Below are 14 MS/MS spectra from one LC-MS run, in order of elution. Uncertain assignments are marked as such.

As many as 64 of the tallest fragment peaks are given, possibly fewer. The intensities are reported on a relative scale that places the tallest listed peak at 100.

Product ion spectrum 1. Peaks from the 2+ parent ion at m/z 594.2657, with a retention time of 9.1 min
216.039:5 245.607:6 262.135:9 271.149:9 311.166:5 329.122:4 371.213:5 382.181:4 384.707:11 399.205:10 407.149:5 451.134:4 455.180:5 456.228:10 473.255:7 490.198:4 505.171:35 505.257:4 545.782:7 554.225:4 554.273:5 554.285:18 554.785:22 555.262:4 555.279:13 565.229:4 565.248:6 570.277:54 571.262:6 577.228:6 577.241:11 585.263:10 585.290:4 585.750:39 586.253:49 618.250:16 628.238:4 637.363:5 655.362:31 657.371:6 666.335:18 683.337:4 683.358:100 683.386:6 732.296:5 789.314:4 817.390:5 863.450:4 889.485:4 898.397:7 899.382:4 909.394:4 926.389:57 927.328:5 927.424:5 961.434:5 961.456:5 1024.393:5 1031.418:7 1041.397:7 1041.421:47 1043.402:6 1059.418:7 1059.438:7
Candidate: RNQGNLY(ph)DK - confident, 99%
Mods: phosphorylation on Y7
Precursor mass error: +3.1 ppm
Intensity explained: 68%
Source protein: Dolichyl-diphosphooligosaccharide--protein glycosyltransferase subunit STT3B (STT3B, Q8TCJ2)
Stretches of unproven order: none
Peaks accounted for: 683.358 b(6), 926.389 b(7), 570.277 b(5), 586.253 precursor-17^2+i, 1041.421 b(8), 585.750 precursor-17^2, 505.171 y(3), 655.362 a(6), 666.335 b(6)-17, 618.250 y(4), 456.228 b(4), 585.263 precursor-18^2, 399.205 b(3), 271.149 b(2), 262.135 y(2), 1031.418 y(8), 898.397 a(7), 371.213 a(3), 1024.393 b(8)-17, 455.180 b(7)-17^2, 732.296 y(5), 382.181 b(3)-17, 899.382 y(7)-18, 789.314 y(6)

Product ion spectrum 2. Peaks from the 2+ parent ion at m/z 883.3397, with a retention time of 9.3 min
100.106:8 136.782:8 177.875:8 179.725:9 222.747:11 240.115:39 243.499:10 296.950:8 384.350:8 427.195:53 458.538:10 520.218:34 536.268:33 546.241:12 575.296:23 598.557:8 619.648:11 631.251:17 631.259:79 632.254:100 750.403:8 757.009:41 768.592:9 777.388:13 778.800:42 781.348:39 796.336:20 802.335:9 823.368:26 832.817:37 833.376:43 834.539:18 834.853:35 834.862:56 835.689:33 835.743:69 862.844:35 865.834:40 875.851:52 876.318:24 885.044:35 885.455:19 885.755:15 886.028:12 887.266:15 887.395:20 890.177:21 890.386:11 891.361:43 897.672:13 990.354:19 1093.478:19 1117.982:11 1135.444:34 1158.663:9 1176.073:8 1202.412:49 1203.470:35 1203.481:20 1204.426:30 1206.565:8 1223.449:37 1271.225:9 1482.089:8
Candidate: THSTHPDDEDSGPY(ph)K - fairly confident, 90%
Mods: phosphorylation on Y14
Precursor mass error: +1.1 ppm
Intensity explained: 11%
Source protein: DNA-directed RNA polymerase II subunit RPB1 (POLR2A, P24928)
Stretches of unproven order: H2-T4, H5-D7, E9-D10, S11-K15
Peaks accounted for: 427.195 b(4), 891.361 b(8), 832.817 y(14)^2, 990.354 y(8), 631.251 y(5), 546.241 b(5)-18

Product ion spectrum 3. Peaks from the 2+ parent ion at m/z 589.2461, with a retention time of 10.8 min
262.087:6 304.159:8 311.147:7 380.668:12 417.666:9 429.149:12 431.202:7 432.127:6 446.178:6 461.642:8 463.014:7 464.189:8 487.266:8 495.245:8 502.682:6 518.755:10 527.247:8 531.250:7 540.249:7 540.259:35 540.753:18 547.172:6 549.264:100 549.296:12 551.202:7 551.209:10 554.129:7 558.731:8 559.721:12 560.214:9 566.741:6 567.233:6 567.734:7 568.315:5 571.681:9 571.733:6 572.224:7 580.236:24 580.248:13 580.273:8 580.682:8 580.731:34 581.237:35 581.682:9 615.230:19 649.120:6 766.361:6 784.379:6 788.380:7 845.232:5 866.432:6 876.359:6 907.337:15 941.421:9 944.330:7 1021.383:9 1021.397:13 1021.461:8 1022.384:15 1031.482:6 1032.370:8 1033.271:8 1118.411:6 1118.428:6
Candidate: RNTY(ph)VC(cam)ER - confident, 98%
Mods: phosphorylation on Y4 and carbamidomethylation on C6
Precursor mass error: +2.5 ppm
Intensity explained: 29%
Source protein: Serine/threonine-protein kinase MARK1 (MARK1, Q9P0L2)
Stretches of unproven order: T3-Y4, E7-R8
Peaks accounted for: 581.237 precursor-17^2+i, 540.259 precursor-98^2, 580.731 precursor-17^2, 580.236 precursor-18^2, 615.230 b(4), 907.337 y(6), 429.149 b(6)-17^2, 1021.383 y(7), 304.159 y(2), 464.189 y(3), 446.178 y(3)-18, 502.682 y(7)-17^2

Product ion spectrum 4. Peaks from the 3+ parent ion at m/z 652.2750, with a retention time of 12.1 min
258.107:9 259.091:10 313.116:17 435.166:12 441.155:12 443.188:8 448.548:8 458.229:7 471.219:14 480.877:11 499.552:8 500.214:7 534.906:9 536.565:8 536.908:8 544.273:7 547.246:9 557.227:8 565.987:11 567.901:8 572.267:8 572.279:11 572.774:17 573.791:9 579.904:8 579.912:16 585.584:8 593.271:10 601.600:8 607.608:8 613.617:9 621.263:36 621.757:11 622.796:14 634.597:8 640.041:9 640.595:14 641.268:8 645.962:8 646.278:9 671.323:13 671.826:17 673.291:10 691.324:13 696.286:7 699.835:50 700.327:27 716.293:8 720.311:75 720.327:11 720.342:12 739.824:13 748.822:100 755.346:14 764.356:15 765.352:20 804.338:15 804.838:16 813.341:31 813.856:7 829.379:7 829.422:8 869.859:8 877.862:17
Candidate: EAEEGPTGASESQDS(ph)PRK - leaning, 65%; or EAEEGPTGASES(ph)QDSPRK - doubtful, 15%; or EAEEGPTGAS(ph)ESQDSPRK - doubtful, 10%
Same sequence; the site is what is uncertain.
Source protein: SH3 and PX domain-containing protein 2A (SH3PXD2A, Q5TCZ1)
Peaks accounted for for the leading candidate: 748.822 y(14)^2, 720.311 y(13)^2, 699.835 y(14)-98^2, 621.263 y(11)^2, 813.341 y(15)^2, 877.862 y(16)^2, 671.826 y(13)-98^2+i, 804.838 y(15)-18^2+i, 764.356 y(15)-98^2, 804.338 y(15)-18^2, 622.796 y(12)-98^2, 671.323 y(13)-98^2, 259.091 internal-EE, 557.227 y(9)^2, 696.286 b(7)-18

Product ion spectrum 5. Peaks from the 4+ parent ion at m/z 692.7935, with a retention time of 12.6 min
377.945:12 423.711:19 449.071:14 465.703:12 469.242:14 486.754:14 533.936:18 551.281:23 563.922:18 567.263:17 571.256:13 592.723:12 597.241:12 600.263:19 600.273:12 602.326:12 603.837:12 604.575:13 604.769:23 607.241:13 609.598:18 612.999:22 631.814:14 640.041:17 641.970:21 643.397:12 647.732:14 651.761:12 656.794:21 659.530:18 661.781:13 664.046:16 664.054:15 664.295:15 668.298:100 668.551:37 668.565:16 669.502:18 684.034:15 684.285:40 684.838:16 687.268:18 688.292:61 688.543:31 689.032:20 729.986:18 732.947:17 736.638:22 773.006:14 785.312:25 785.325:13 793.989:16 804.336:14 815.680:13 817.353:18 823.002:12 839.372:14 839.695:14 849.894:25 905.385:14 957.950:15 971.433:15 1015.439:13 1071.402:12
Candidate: DHAEEGTSEDGTKPDEKSS(ph)DQGLQK - tentative, 55%; or DHAEEGTSEDGTKPDEKS(ph)SDQGLQK - doubtful, 30%
Same sequence; the site is what is uncertain.
Source protein: G patch domain-containing protein 8 (GPATCH8, Q9UKJ3)
Peaks accounted for for the leading candidate: 668.298 precursor-98^4, 688.292 precursor-18^4, 668.551 precursor-98^4+i, 688.543 precursor-17^4, 551.281 y(10)-98^2, 609.598 b(17)^3, 664.046 y(24)^4, 664.295 y(24)^4+i, 971.433 y(17)^2, 839.372 y(23)^3, 905.385 b(17)-17^2, 785.325 b(15)^2, 600.273 y(10)^2, 1071.402 b(10)

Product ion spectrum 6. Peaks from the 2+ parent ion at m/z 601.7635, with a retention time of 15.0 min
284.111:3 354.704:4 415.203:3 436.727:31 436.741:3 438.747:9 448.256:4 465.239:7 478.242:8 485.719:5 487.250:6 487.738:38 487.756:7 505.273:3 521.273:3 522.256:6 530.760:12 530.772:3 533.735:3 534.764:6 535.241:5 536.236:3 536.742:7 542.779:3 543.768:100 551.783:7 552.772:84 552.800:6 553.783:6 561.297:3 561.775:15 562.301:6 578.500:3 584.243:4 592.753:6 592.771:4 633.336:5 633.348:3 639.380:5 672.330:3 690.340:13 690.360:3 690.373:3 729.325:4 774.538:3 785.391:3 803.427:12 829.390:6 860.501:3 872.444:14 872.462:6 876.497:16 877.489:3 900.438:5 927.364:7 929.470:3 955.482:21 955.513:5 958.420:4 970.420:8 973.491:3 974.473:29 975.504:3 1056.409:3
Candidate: MTS(ph)IEREEK - confident, 99%
Mods: phosphorylation on S3
Precursor mass error: +6.2 ppm
Intensity explained: 34%
Source protein: Nucleosome-remodeling factor subunit BPTF (BPTF, Q12830)
Stretches of unproven order: R6-E7
Peaks accounted for: 552.772 precursor-98^2, 436.727 y(7)-98^2, 872.444 y(7)-98, 690.340 y(5), 803.427 y(6), 970.420 y(7), 927.364 b(7), 829.390 b(7)-98, 487.250 y(8)-98^2, 592.753 precursor-18^2, 485.719 y(7)^2, 958.420 b(8)-98, 415.203 b(4)-98, 536.236 y(8)^2, 561.297 y(4), 1056.409 b(8), 672.330 y(5)-18, 973.491 y(8)-98

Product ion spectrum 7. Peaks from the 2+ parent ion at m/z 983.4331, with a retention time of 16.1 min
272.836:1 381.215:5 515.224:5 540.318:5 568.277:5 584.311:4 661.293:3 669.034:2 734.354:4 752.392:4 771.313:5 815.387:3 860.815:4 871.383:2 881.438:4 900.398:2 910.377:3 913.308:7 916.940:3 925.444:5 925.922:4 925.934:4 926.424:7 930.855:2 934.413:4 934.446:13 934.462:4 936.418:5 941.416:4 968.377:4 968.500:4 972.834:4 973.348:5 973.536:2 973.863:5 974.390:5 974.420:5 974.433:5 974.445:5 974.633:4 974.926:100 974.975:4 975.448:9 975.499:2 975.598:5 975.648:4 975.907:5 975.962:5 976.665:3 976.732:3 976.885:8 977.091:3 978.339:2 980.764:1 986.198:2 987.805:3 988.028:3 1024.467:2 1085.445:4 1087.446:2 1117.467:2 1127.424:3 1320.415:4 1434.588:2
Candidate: QPTVASPAES(ph)DEENRQK - fairly confident, 90%
Mods: phosphorylation on S10
Precursor mass error: +2.0 ppm
Intensity explained: 39%
Source protein: DNA-binding protein SATB1 (SATB1, Q01826)
Stretches of unproven order: Q1-S6, P7-A8, S10-Q16
Peaks accounted for: 974.926 precursor-17^2, 934.446 precursor-98^2, 974.420 precursor-18^2, 584.311 b(6), 1085.445 y(8), 881.438 b(9), 752.392 b(8), 910.377 b(16)^2

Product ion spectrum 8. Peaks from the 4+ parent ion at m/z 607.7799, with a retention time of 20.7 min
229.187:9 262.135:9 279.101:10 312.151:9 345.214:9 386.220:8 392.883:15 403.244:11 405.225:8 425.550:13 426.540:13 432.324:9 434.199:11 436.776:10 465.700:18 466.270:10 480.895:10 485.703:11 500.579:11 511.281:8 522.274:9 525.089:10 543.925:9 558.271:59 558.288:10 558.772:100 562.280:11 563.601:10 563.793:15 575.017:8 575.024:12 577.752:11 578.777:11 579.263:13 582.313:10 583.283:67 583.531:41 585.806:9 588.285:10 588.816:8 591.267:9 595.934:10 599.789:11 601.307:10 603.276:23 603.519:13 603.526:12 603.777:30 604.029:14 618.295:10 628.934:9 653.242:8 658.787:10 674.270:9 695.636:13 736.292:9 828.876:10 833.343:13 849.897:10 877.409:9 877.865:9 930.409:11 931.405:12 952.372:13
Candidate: RVEHGSGLTRT(ph)PS(ph)SEEISPTK - doubtful, 15%; or RVEHGSGLTRT(ph)PSS(ph)EEISPTK - doubtful, 10%; or RVEHGS(ph)GLTRTPS(ph)SEEISPTK - doubtful, 5%; or RVEHGS(ph)GLTRTPSS(ph)EEISPTK - doubtful, 5%
Same sequence; the site is what is uncertain.
Peaks accounted for for the leading candidate: 583.283 precursor-98^4, 583.531 precursor-98^4+i, 603.777 precursor-18^4+2i, 603.276 precursor-18^4, 604.029 precursor-18^4+3i, 603.519 precursor-17^4, 603.526 precursor-18^4+i, 577.752 y(10)^2, 562.280 b(5)-17, 828.876 b(15)-98^2, 877.865 b(15)^2, 345.214 y(3), 522.274 b(4), 588.816 b(11)-98^2

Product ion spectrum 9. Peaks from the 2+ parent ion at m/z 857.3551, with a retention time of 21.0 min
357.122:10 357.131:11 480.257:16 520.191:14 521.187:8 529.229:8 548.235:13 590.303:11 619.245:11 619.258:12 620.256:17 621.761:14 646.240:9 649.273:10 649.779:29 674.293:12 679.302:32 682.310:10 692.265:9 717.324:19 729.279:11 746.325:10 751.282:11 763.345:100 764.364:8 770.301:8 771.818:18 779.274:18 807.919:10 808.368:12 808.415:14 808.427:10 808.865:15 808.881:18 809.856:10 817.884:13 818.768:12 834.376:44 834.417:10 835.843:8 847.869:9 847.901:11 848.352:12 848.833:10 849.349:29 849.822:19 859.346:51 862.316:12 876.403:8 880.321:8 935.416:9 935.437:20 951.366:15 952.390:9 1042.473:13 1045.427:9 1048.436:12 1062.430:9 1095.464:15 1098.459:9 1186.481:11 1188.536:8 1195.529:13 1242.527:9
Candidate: LY(ph)YVC(cam)TAPHC(cam)GHR - confident, 98%
Mods: phosphorylation on Y2, carbamidomethylation on C5 and carbamidomethylation on C10
Precursor mass error: +0.2 ppm
Intensity explained: 43%
Source protein: DNA-directed RNA polymerase II subunit RPB9 (POLR2I, P36954)
Stretches of unproven order: L1-Y2, C10-H12
Peaks accounted for: 763.345 y(6), 834.376 y(7), 679.302 y(11)^2, 935.437 y(8), 779.274 b(5), 808.865 precursor-98^2+i, 1095.464 y(9), 951.366 b(7), 520.191 b(3), 548.235 y(9)^2, 862.316 b(6)-18, 848.352 precursor-18^2, 619.258 b(4), 808.368 precursor-98^2, 1048.436 b(8), 746.325 y(6)-17, 357.122 b(2), 848.833 precursor-17^2, 649.273 y(5)-17, 529.229 y(4), 770.301 b(12)^2, 880.321 b(6)

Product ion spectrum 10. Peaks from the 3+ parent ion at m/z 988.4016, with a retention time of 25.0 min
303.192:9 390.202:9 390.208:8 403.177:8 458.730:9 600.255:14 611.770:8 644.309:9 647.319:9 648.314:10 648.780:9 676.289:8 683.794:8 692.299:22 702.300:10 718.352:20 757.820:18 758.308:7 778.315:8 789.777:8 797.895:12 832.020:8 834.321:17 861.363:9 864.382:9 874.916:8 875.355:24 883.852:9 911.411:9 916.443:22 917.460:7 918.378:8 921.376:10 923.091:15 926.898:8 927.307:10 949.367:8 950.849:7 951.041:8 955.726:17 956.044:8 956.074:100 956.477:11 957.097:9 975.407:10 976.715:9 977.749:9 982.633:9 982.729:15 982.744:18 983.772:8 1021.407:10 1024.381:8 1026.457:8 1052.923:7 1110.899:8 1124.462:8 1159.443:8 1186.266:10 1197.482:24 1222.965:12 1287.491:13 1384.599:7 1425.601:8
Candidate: AETEEAAHS(ph)VSQEMSVNS(ph)PTAQESQR - tentative, 50%; or AETEEAAHSVS(ph)QEMSVNS(ph)PTAQESQR - doubtful, 30%; or AET(ph)EEAAHSVSQEMSVNS(ph)PTAQESQR - doubtful, 10%
Same sequence; the site is what is uncertain.
Source protein: Zinc finger and BTB domain-containing protein 40 (ZBTB40, Q9NUA8)
Peaks accounted for for the leading candidate: 875.355 b(16)-17^2, 1197.482 y(10), 692.299 y(12)^2, 916.443 y(8), 718.352 y(6), 757.820 y(13)^2, 834.321 b(15)^2, 955.726 precursor-98^3, 982.729 precursor-17^3, 1287.491 b(23)^2, 1222.965 b(22)^2, 702.300 b(7), 921.376 y(16)-17^2, 647.319 y(5), 458.730 y(8)^2, 648.780 y(11)^2, 883.852 b(16)^2, 611.770 b(12)-98^2, 1024.381 b(18)^2, 676.289 b(13)-98^2, 390.208 y(3), 683.794 y(12)-17^2

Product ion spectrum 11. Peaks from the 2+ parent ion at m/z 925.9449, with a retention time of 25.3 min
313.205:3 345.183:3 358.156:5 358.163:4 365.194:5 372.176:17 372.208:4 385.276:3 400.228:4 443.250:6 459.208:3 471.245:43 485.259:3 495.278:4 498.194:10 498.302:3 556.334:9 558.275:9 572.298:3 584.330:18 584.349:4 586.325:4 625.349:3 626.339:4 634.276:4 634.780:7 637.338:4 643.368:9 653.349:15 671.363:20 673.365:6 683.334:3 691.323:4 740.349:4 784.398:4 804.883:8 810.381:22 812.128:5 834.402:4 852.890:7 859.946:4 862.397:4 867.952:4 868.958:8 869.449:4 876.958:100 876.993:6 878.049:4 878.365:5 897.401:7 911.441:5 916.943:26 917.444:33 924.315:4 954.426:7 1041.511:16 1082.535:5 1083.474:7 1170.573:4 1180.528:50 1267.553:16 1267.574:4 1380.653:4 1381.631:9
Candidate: IEEVLSPEGSPSKS(ph)PSK - leaning, 75%; or IEEVLSPEGSPSKSPS(ph)K - doubtful, 20%
Same sequence; the site is what is uncertain.
Source protein: Gamma-adducin (ADD3, Q9UEY8)
Peaks accounted for for the leading candidate: 876.958 precursor-98^2, 1180.528 y(11), 471.245 b(4), 917.444 precursor-17^2, 916.943 precursor-18^2, 810.381 y(7), 671.363 b(6), 584.330 b(5), 372.176 b(3), 1267.553 y(12), 1041.511 b(10), 653.349 b(6)-18, 498.194 y(4), 556.334 a(5), 643.368 a(6), 804.883 y(15)^2, 852.890 b(16)^2, 954.426 y(9), 897.401 y(8), 1083.474 y(10), 443.250 a(4), 1082.535 y(11)-98, 1380.653 y(13), 358.163 internal-EEV, 634.276 y(12)^2, 740.349 y(14)^2

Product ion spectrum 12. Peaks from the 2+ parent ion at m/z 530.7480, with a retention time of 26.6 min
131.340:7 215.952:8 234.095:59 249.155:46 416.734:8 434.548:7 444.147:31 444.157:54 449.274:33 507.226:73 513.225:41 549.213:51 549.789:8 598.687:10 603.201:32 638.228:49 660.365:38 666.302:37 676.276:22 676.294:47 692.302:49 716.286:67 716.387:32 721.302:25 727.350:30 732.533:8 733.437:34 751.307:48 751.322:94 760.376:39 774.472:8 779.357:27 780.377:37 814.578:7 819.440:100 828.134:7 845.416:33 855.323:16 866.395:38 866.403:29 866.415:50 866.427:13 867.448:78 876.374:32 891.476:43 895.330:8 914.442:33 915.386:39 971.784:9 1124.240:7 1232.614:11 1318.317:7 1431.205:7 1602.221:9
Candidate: GHSLY(ph)LYK - fairly confident, 90%
Mods: phosphorylation on Y5
Precursor mass error: +2.3 ppm
Intensity explained: 12%
Source protein: Rho GTPase-activating protein 21 (ARHGAP21, Q5T5U3)
Stretches of unproven order: G1-H2, S3-L4, Y7-K8
Peaks accounted for: 751.322 b(6), 638.228 b(5), 666.302 y(4), 866.403 y(6)

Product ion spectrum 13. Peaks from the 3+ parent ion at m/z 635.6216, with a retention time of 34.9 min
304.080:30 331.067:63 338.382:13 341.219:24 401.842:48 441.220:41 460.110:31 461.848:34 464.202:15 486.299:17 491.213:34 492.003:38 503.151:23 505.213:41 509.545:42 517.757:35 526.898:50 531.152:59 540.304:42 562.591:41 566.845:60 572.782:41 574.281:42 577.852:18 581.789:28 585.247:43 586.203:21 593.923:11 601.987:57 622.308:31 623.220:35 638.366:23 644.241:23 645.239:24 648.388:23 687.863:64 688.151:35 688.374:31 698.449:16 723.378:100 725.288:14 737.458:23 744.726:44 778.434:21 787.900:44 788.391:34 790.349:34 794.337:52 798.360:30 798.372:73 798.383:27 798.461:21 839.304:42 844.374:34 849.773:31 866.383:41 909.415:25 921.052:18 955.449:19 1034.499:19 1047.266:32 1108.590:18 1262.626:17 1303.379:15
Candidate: SY(ph)EALVQHVIEDHER - confident, 99%
Mods: phosphorylation on Y2
Precursor mass error: -1.9 ppm
Intensity explained: 34%
Source protein: Activity-dependent neuroprotector homeobox protein (ADNP, Q9H2P0)
Stretches of unproven order: H8-V9, I10-D12, H13-R15
Peaks accounted for: 723.378 y(12)^2, 798.372 y(6), 687.863 y(11)^2, 331.067 b(2), 531.152 b(4), 787.900 y(13)^2, 441.220 y(3), 572.782 y(9)-18^2, 517.757 y(8)^2, 460.110 b(3), 622.308 y(10)-18^2, 581.789 y(9)^2, 909.415 y(14)^2, 341.219 internal-LVQ, 644.241 b(5), 503.151 a(4), 1034.499 y(8), 725.288 b(6)-18

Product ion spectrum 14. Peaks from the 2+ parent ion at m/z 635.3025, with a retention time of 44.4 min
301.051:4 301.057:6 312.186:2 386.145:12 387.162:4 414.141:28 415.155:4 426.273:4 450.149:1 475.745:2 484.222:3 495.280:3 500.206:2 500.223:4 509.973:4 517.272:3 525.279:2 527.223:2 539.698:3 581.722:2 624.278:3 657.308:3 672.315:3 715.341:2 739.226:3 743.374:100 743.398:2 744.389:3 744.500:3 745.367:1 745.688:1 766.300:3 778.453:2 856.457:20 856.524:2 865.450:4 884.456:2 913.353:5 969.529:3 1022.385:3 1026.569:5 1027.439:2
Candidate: Y(ph)GLLPESWPK - confident, 99%
Mods: phosphorylation on Y1
Precursor mass error: +4.9 ppm
Intensity explained: 68%
Source protein: Zinc finger and BTB domain-containing protein 10 (ZBTB10, Q96DT7)
Stretches of unproven order: S7-K10
Peaks accounted for: 743.374 y(6), 414.141 b(3), 856.457 y(7), 386.145 a(3), 301.057 b(2), 1026.569 y(9), 624.278 b(5), 517.272 y(4), 969.529 y(8), 527.223 b(4)

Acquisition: The sample is from Homo sapiens. Peptides were generated by digestion with trypsin.